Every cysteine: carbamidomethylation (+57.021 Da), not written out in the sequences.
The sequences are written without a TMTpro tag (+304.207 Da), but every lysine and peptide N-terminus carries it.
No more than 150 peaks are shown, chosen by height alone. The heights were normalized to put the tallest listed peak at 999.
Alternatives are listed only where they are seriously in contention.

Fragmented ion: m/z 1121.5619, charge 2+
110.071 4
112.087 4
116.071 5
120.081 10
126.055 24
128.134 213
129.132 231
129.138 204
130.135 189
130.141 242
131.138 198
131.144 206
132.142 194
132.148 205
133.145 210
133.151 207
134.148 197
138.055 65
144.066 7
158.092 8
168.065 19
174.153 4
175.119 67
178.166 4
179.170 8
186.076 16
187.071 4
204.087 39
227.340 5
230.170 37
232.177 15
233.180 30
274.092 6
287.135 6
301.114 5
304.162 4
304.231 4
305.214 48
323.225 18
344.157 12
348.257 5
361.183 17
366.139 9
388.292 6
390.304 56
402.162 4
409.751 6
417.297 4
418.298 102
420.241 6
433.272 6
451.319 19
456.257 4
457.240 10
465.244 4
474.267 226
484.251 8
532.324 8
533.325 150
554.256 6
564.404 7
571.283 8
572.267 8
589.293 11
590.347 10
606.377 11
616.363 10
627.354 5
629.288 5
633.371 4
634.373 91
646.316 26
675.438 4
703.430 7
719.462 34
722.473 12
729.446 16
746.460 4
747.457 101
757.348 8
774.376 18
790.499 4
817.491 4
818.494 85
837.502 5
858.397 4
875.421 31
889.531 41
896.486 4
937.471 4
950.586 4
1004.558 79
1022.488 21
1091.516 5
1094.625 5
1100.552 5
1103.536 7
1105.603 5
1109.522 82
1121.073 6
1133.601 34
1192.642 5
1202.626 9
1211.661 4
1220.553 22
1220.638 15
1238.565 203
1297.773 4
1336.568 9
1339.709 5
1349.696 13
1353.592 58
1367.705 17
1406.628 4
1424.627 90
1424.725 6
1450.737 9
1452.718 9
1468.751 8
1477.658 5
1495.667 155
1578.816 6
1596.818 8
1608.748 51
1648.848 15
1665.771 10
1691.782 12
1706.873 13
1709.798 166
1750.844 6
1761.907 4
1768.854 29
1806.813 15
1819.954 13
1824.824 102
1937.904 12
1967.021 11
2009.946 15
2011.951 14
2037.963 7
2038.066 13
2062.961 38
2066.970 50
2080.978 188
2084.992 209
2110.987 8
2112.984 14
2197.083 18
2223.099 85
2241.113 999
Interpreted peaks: Imm-R-17 = 112.09, Imm-F = 120.08, tag reporter = 128.13, tag reporter = 129.13, tag reporter = 129.14, tag reporter = 130.14, tag reporter = 130.14, tag reporter = 131.14, tag reporter = 131.14, tag reporter = 132.14, tag reporter = 132.15, tag reporter = 133.15, tag reporter = 133.15, tag reporter = 134.15, y1-17 = 158.09, y1 = 175.12, int AD = 187.07, y2-17 = 287.14, int QGD = 301.11, y2 = 304.16, cleaved tag = 305.21, y3-17 = 344.16, y3 = 361.18, a1 = 390.30, int TQGD = 402.16, b1 = 418.30, y4-18 = 456.26, y4-17 = 457.24, y4 = 474.27, b2 = 533.33, y5-18 = 571.28, y5-17 = 572.27, y5 = 589.29, a3 = 606.38, b3-18 = 616.36, y6-17 = 629.29, b3 = 634.37, y6 = 646.32, a4 = 719.46, b4-18 = 729.45, b4 = 747.46, y7-17 = 757.35, y7 = 774.38, a5 = 790.50, b5 = 818.49, y8-17 = 858.40, y8 = 875.42, b6 = 889.53, b7 = 1004.56, y9 = 1022.49, y10-18 = 1091.52, a8 = 1105.60, y10 = 1109.52, b8 = 1133.60, a9 = 1192.64, b9-18 = 1202.63, y11-18 = 1220.55, b9 = 1220.64, y11 = 1238.57, y12-17 = 1336.57, a10 = 1339.71, b10-18 = 1349.70, y12 = 1353.59, b10 = 1367.71, y13-18 = 1406.63, y13 = 1424.63, b11-18 = 1450.74, b11 = 1468.75, y14-18 = 1477.66, y14 = 1495.67, b12 = 1596.82, y15 = 1608.75, y16-18 = 1691.78, y16 = 1709.80, b14-18 = 1750.84, b14 = 1768.85, y17-18 = 1806.81, y17 = 1824.82
Proposed peptides:
  IDTIAADESFTQGDLGER (prob. 99%)
Monoisotopic mass: 2241.1086 Da; Error: +0.3 ppm; Explained intensity: 69%; Cleavages seen: 17 of 17; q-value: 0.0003; Measured neutral mass: 2241.109 Da; Residues the ladder does not order: none

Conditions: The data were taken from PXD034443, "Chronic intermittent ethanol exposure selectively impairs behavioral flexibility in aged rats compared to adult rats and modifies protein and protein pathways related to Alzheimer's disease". Taxonomy: Rattus norvegicus. Digestion protease: trypsin. The mass spectrometer used for acquisition was Q Exactive HF.